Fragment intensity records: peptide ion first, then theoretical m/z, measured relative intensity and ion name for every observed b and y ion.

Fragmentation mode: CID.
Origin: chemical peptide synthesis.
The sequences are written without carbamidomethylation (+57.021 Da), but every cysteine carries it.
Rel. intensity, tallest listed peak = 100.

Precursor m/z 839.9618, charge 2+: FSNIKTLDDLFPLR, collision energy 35
288.203, 1% (y_2)
385.256, 100% (y_3)
532.324, 50% (y_4)
545.301, 1% (y_9++)
590.330, 24% (b_5)
609.348, 2% (y_10++)
645.408, 23% (y_5)
647.838, 2% (b_11++)
691.377, 11% (b_6)
696.364, 4% (b_12++)
722.912, 38% (y_12++)
752.906, 1% (b_13++)
760.435, 25% (y_6)
766.428, 8% (y_13++)
804.461, 17% (b_7)
875.462, 27% (y_7)
919.488, 13% (b_8)
988.546, 24% (y_8)
1034.515, 10% (b_9)
1089.594, 53% (y_9)
1147.599, 28% (b_10)
1294.668, 78% (b_11)
1391.721, 2% (b_12)
1444.816, 1% (y_12)
1504.805, 6% (b_13)

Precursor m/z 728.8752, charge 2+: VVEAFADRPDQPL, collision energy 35
229.155, 26% (y_2)
328.187, 2% (b_3)
357.213, 2% (y_3)
399.224, 4% (b_4)
546.292, 8% (b_5)
565.285, 2% (y_10++)
569.293, 31% (y_5)
614.801, 16% (b_11++)
617.329, 8% (b_6)
629.807, 10% (y_11++)
663.328, 12% (b_12++)
840.421, 16% (y_7)
888.457, 49% (b_8)
911.458, 22% (y_8)
1058.526, 12% (y_9)
1100.537, 6% (b_10)
1129.564, 7% (y_10)
1228.596, 100% (b_11)
1258.606, 4% (y_11)

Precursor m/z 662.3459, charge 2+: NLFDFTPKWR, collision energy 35
228.134, 10% (b_2)
344.200, 1% (y_5++)
361.198, 7% (y_2)
375.203, 16% (b_3)
417.735, 7% (y_6++)
475.248, 7% (y_7++)
489.293, 2% (y_3)
490.230, 10% (b_4)
548.782, 100% (y_8++)
575.290, 1% (b_9++)
586.346, 59% (y_4)
605.324, 18% (y_9++)
637.298, 6% (b_5)
687.394, 31% (y_5)
738.346, 8% (b_6)
834.462, 41% (y_6)
835.398, 20% (b_7)
949.489, 55% (y_7)
1096.557, 45% (y_8)
1149.573, 3% (b_9)

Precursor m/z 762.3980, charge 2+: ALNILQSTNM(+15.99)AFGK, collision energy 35
299.171, 21% (b_3)
351.203, 21% (y_3)
392.687, 2% (y_7++)
412.255, 35% (b_4)
422.240, 16% (y_4)
436.203, 4% (y_8++)
500.232, 2% (y_9++)
525.340, 40% (b_5)
556.774, 2% (y_10++)
569.275, 17% (y_5)
613.316, 5% (y_11++)
653.398, 40% (b_6)
670.337, 18% (y_12++)
683.318, 31% (y_6)
726.879, 27% (y_13++)
740.430, 32% (b_7)
784.366, 26% (y_7)
841.478, 9% (b_8)
871.398, 97% (y_8)
955.521, 7% (b_9)
999.456, 100% (y_9)
1102.556, 18% (b_10)
1112.541, 67% (y_10)
1173.593, 25% (b_11)
1225.625, 9% (y_11)
1320.662, 61% (b_12)
1339.667, 2% (y_12)
1377.683, 9% (b_13)

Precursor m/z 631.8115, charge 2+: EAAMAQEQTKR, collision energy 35
201.087, 3% (b_2)
272.124, 13% (b_3)
303.214, 5% (y_2)
331.185, 1% (y_5++)
395.214, 2% (y_6++)
403.165, 3% (b_4)
404.262, 14% (y_3)
430.733, 16% (y_7++)
474.202, 3% (b_5)
496.253, 43% (y_8++)
532.320, 100% (y_4)
567.290, 29% (y_10++)
602.260, 4% (b_6)
661.363, 38% (y_5)
731.303, 3% (b_7)
789.421, 56% (y_6)
859.361, 2% (b_8)
860.458, 82% (y_7)
960.409, 2% (b_9)
991.499, 21% (y_8)
1062.536, 8% (y_9)
1088.504, 2% (b_10)

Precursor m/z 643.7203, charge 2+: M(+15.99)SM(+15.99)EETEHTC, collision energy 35
235.075, 34% (b_2)
280.096, 42% (y_2)
324.126, 2% (y_5++)
382.110, 46% (b_3)
388.648, 8% (y_6++)
417.155, 86% (y_3)
504.176, 15% (b_8++)
511.153, 40% (b_4)
526.687, 25% (y_8++)
546.198, 83% (y_4)
554.700, 57% (b_9++)
570.203, 17% (y_9++)
647.245, 26% (y_5)
741.243, 17% (b_6)
776.288, 80% (y_6)
870.286, 21% (b_7)
905.331, 100% (y_7)
1007.344, 37% (b_8)
1052.366, 72% (y_8)
1108.392, 42% (b_9)
1139.398, 16% (y_9)